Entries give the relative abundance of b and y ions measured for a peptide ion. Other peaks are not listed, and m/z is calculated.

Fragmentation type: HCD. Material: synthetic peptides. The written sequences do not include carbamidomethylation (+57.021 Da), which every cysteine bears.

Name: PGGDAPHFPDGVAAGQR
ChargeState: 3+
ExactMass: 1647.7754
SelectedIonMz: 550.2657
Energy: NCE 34
m/z	rel_int	label
1251.623	2	y12
1154.570	3	y11
1048.448	2	b11
1017.511	12	y10
870.443	100	y9
779.347	6	b8
776.369	22	y16++
773.390	18	y8
747.858	4	y15++
719.347	1	y14++
661.834	4	y13++
658.363	45	y7
632.279	26	b7
626.315	12	y12++
601.342	4	y6
577.789	6	y11++
574.262	3	b12++
524.728	3	b11++
509.259	6	y10++
502.273	30	y5
496.217	7	b10++
495.220	26	b6
435.725	19	y9++
431.236	12	y4
398.167	17	b5
390.177	13	b8++
360.199	10	y3
327.130	11	b4
316.643	88	b7++
303.178	1	y2
212.103	4	b3
175.119	14	y1
155.081	14	b2

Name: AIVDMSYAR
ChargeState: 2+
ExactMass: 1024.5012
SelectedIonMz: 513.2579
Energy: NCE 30
m/z	rel_int	label
954.471	1	y8
841.387	100	y7
742.319	68	y6
627.292	42	y5
496.251	19	y4
421.197	1	y7++
409.219	4	y3
399.224	2	b4
284.197	3	b3
246.156	5	y2
185.128	43	b2
175.119	10	y1

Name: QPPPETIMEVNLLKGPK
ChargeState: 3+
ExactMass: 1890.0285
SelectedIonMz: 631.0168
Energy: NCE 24
m/z	rel_int	label
997.604	1	y9
881.992	1	y16++
868.561	1	y8
833.466	100	y15++
784.939	39	y14++
769.493	3	y7
736.413	1	y13++
671.892	4	y12++
621.368	2	y11++
564.826	3	y10++
542.366	1	y5
434.784	3	y8++
429.282	1	y4
385.250	1	y7++
301.187	2	y3
226.119	1	b2
147.113	1	y1

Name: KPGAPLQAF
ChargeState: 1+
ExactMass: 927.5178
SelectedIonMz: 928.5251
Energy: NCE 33
m/z	rel_int	label
800.430	76	y8
763.446	36	b8
703.377	13	y7
692.409	41	b7
646.356	21	y6
575.319	100	y5
451.266	9	b5
365.182	29	y3
354.214	76	b4
226.155	18	b2
166.086	11	y1

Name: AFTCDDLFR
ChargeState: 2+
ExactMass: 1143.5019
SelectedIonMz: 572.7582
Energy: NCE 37
m/z	rel_int	label
1073.472	2	y8
926.404	100	y7
825.356	81	y6
665.325	80	y5
550.298	72	y4
463.705	2	y7++
435.271	85	y3
413.182	11	y6++
322.187	31	y2
320.160	7	b3
219.113	48	b2
175.119	52	y1

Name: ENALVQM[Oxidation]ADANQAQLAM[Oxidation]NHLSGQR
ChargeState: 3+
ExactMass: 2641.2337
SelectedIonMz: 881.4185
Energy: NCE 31
m/z	rel_int	label
1654.808	3	y15
1583.771	4	y14
1469.728	3	y13
1341.669	10	y12
1270.632	11	y11
1164.563	3	y21++
1142.573	14	y10
1108.021	13	y20++
1059.478	10	b10
1058.487	15	y19++
1041.970	4	b19++
1029.489	23	y9
994.457	19	y18++
958.452	12	y8
920.940	20	y17++
885.421	12	y16++
827.908	13	y15++
811.417	14	y7
802.376	2	b7
792.389	8	y14++
735.368	4	y13++
697.374	14	y6
671.338	8	y12++
655.341	2	b6
635.820	5	y11++
571.790	5	y10++
560.315	18	y5
527.282	9	b5
515.248	3	y9++
447.231	34	y4
428.214	33	b4
360.199	16	y3
349.191	1	y6++
315.130	100	b3
303.178	2	y2
244.093	30	b2
175.119	13	y1